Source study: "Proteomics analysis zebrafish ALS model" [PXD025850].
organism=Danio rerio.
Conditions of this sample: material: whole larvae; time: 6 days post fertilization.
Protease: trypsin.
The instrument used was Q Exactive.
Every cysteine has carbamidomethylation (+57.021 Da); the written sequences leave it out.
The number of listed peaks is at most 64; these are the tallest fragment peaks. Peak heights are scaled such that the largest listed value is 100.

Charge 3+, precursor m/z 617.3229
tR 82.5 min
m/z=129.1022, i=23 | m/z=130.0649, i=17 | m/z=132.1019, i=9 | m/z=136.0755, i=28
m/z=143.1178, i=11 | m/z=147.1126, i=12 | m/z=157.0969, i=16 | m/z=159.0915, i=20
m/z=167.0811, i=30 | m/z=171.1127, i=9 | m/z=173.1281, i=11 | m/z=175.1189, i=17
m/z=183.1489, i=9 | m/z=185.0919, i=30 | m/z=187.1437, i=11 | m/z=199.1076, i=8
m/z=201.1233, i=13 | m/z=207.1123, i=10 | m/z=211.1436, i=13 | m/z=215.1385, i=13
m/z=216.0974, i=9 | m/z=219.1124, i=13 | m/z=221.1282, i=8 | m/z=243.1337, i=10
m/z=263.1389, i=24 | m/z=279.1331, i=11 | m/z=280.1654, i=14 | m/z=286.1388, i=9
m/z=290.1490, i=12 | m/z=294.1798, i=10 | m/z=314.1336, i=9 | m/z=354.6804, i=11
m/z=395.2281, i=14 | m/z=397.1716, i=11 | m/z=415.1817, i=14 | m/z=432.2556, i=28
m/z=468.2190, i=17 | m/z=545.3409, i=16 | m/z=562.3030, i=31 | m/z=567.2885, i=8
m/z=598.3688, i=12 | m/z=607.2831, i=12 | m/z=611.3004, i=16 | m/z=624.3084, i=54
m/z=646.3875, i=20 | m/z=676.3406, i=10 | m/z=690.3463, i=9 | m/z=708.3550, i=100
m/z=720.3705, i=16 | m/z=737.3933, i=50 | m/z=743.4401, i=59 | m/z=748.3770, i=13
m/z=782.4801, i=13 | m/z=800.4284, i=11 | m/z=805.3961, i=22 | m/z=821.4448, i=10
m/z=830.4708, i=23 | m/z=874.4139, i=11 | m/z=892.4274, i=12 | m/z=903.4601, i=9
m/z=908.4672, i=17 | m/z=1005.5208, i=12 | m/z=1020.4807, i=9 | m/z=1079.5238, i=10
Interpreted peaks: y7 = 743.4401, b4 = 562.3030, Imm-Y = 136.0755, y4 = 432.2556, y8 = 830.4708, b6 = 805.3961, y6 = 646.3875, Imm-W = 159.0915, y1 = 175.1189, y5 = 545.3409, b5 = 748.3770, b7 = 892.4274, b7-H2O = 874.4139, b8 = 1020.4807, int(SPT) = 286.1388
ID: RYIEWGSQSPTIGSLR (0.99)
PTMs: none
Chemical formula: C82H128N24O25
Mass error: -0.7 ppm
Bonds covered: 10 of 15
Species: Danio rerio
Neutral mass: 1848.947 Da